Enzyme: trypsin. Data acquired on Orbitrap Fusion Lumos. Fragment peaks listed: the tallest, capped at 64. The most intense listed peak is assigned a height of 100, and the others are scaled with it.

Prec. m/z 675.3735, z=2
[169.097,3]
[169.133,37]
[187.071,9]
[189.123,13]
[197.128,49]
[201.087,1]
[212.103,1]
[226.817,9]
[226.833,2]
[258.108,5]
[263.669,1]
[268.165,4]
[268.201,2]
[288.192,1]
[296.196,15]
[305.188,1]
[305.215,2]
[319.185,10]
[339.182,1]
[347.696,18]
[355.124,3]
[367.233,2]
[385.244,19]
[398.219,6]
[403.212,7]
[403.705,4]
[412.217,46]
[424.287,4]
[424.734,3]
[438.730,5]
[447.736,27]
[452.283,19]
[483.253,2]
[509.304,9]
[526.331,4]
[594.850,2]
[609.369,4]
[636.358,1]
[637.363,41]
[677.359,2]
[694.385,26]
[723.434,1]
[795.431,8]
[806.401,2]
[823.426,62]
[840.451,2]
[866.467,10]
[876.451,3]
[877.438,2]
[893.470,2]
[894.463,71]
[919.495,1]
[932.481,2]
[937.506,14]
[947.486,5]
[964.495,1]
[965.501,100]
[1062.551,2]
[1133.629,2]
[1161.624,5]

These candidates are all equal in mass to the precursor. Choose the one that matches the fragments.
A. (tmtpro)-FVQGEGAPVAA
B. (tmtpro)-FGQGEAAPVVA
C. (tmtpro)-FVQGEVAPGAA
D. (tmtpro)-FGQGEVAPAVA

Option B.

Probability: 99%
Assignments: 169.097 (int. AP), 169.133 (int. PV-CO), 187.071 (int. GE), 189.123 (y2), 197.128 (int. PV), 201.087 (int. EA), 258.108 (int. GEA), 268.165 (int. APV), 288.192 (y3), 296.196 (int. PVV), 305.215 (intact tag), 367.233 (y4-H2O), 385.244 (y4), 424.287 (a1), 452.283 (b1), 509.304 (b2), 609.369 (a3), 637.363 (b3), 677.359 (b4-NH3), 694.385 (b4), 795.431 (a5), 806.401 (b5-NH3), 823.426 (b5), 866.467 (a6), 876.451 (b6-H2O), 877.438 (b6-NH3), 894.463 (b6), 937.506 (a7), 947.486 (b7-H2O), 965.501 (b7), 1062.551 (b8), 1133.629 (a9), 1161.624 (b9)